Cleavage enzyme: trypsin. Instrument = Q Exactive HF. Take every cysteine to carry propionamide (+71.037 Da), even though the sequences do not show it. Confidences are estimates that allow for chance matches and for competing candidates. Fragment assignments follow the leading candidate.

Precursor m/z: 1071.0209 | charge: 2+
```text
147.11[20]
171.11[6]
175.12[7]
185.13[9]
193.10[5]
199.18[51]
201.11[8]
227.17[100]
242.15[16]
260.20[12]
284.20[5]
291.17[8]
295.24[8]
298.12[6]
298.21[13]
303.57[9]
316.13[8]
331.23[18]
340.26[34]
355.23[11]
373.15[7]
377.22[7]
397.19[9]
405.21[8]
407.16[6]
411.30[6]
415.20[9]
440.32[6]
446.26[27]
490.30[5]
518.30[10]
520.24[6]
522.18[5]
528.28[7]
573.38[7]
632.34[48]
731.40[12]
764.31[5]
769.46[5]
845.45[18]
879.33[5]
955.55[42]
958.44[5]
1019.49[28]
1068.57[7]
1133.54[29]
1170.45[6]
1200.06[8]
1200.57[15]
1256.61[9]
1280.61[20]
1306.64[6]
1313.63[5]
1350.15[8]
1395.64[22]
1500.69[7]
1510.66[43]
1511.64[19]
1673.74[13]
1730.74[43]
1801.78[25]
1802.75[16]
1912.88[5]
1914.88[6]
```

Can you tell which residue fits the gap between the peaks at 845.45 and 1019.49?
Delta = 174.04; match: cysteine (C) with propionamide (residue mass 174.05).

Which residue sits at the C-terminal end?
It is lysine (K).

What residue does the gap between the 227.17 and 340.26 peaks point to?
The gap equals 113.09 and corresponds to leucine or isoleucine (L/I), which has a residue mass of 113.08.

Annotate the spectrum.
147.11 y1
185.13 internal LA
199.18 a2
227.17 b2
242.15 internal LAG
260.20 y2
298.21 internal LLA
331.23 y3
340.26 b3
355.23 internal LLAG
373.15 internal WDA
405.21 internal LAGY
407.16 internal AGYD
411.30 b4
446.26 y4
632.34 y5
731.40 y6
845.45 y7
1019.49 y8
1133.54 y9
1280.61 y10
1395.64 y11
1510.66 y12
1673.74 y13
1730.74 y14
1801.78 y15
1914.88 y16

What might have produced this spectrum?
1. LLLAGYDDFNCNVWDALK, 99%

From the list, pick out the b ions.
b2, b3 and b4.